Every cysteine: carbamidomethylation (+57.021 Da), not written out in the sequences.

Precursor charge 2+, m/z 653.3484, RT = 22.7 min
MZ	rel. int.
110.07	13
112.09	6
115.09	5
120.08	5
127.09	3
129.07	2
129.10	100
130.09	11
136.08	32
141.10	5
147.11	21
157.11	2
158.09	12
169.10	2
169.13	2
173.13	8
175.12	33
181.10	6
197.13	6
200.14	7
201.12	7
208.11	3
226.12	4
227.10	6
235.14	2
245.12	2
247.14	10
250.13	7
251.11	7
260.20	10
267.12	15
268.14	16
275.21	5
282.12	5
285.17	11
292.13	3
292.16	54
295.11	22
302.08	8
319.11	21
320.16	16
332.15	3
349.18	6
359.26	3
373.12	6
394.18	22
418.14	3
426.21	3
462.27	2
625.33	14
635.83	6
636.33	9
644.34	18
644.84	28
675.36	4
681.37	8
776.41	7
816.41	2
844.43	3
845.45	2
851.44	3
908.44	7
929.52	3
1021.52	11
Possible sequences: {"QRLGPEYISSR": 0.99}
Formula: C56H92N18O18
Calculated mass: 1304.6837 Da
Error: -1.1 ppm
Matched intensity: 32%
Backbone bonds with an ion: 7 of 10
Protein's organism: Homo sapiens
Order not fixed by the main ion series: Q1-R2, P5-E6
Identified fragments: immonium R-17 112.09; immonium Y 136.08; y1-18 157.11; y1-17 158.09; y1 175.12; y2-17 245.12; b2-17 268.14; b2 285.17; y3-17 332.15; y3 349.18; y7^2+ 426.21; y4 462.27; y5 625.33; p-18^2+ 644.34; p-17^2+ 644.84; b6 681.37; b7 844.43; y8 908.44; y9 1021.52

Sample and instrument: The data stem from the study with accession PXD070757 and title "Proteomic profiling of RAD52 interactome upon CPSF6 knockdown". Sample origin: Homo sapiens. The study maps proteins that co-purify with FLAG-tagged RAD52 in HEK293T cells and asks how the interactome changes when CPSF6 is depleted by shRNA. RAD52-FLAG pulldowns from CPSF6-knockdown and control-shRNA cells are compared, with an empty-vector FLAG pulldown as background control. Experimental condition: strain: HEK293T; material: cells; treatment: RAD52-FLAG bait; extract: anti-FLAG immunoprecipitation. Digestion: trypsin. The peptide ions were fragmented by HCD; the mass spectrometer was Q Exactive.